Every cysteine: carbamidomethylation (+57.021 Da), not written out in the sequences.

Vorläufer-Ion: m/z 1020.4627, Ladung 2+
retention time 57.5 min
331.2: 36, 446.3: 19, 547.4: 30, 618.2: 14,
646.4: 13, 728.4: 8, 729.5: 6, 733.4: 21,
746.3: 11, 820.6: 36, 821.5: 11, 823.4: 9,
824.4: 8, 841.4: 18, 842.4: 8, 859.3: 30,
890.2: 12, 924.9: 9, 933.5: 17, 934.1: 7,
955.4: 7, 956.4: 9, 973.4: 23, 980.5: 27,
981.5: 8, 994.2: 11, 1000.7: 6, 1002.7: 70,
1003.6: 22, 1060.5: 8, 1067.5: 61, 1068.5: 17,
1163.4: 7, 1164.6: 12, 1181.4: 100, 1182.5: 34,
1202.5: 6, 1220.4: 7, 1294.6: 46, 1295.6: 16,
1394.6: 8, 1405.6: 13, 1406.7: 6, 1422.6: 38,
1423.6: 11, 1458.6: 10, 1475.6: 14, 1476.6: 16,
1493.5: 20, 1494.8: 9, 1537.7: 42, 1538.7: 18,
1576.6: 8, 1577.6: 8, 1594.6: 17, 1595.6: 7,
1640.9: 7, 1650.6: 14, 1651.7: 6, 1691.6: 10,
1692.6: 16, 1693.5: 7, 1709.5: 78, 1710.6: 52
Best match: SSSQLDQLNSCSSVTDPSK
Probability correct: 0.99
Calculated mass: 2038.9113 Da
Matched intensity: 85%
Cleavages seen: 15 of 18
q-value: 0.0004
Protein: Serine/threonine-protein kinase SCH9 (SCH9, P11792)
Organism: Saccharomyces cerevisiae
Neutral mass: 2038.911 Da
Residues whose order the peaks leave open: P17-K19
Fragment annotation:
1181.4  y11
1709.5  b16
1067.5  y10
1710.6  b16 13C
1294.6  y12
1537.7  y14
1422.6  y13
331.2  y3
820.6  y8
1182.5  y11 13C
859.3  b8
547.4  y5
980.5  y9
973.4  b9
733.4  y7
1493.5  b14
446.3  y4
1538.7  y14 13C
841.4  b8-H2O
933.5  y17^2+
1068.5  y10 13C
1594.6  b15
1476.6  b14-NH3
1295.6  y12 13C
1692.6  b16-NH3
1650.6  y15
1475.6  b14-H2O
618.2  b6
1405.6  y13-NH3
646.4  y6
890.2  y16^2+
1164.6  y11-NH3
1423.6  y13 13C
746.3  b7
821.5  y8 13C
1691.6  b16-H2O
956.4  b9-NH3
1060.5  b10
1576.6  b15-H2O
728.4  b7-H2O
1394.6  b13
981.5  y9 13C
955.4  b9-H2O
1163.4  y11-H2O
1220.4  b11
1595.6  b15 13C
1693.5  b16-NH3 13C
1651.7  y15 13C
1406.7  y13-NH3 13C
1202.5  b11-H2O

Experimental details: Sampled organism(s): Saccharomyces cerevisiae. Sample conditions: material: daughter cells; treatment: alpha-factor synchronization; time: one cell cycle after G1 release; fraction: fraction 2. Proteins were subjected to digestion with trypsin. The data come from LTQ Orbitrap. Fragments were measured at unit resolution, so match them within 0.5 m/z.